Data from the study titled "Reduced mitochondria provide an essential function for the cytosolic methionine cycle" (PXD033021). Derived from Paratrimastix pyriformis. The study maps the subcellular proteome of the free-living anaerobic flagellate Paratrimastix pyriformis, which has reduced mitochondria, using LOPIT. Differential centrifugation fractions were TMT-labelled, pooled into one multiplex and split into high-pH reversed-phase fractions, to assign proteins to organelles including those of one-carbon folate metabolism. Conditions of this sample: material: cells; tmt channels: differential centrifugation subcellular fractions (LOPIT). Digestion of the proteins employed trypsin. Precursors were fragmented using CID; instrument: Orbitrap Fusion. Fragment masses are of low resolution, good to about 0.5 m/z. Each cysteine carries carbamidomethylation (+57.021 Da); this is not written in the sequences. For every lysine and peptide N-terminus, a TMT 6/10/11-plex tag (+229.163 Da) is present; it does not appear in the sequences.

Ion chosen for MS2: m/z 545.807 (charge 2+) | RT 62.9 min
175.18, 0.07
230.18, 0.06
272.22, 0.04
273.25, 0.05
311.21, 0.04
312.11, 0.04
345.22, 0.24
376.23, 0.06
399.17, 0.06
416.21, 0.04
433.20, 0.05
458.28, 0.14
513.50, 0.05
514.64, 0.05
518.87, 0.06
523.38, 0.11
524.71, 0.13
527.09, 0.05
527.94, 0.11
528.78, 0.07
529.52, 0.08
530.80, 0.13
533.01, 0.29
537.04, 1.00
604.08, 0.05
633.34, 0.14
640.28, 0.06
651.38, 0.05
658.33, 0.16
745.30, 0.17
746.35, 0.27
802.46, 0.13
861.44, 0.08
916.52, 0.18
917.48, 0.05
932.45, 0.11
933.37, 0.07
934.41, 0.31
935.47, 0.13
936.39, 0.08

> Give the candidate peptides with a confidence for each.
DLSLSGNR - confident

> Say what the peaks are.
y1 (175.18); y2-NH3 (272.22); b1 (345.22); y4-NH3 (416.21); y4 (433.20); b2 (458.28); parent-H2O^2+ (537.04); y6 (633.34); b4 (658.33); b5 (745.30); y7 (746.35); b6 (802.46); b7 (916.52); b7 13C (917.48)

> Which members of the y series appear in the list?
y1, y4, y6 and y7.

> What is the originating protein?
Acidic leucine-rich nuclear phosphoprotein 32 family member E (PAPYR_9077, A0ABQ8UCU1), residues 92 to 99.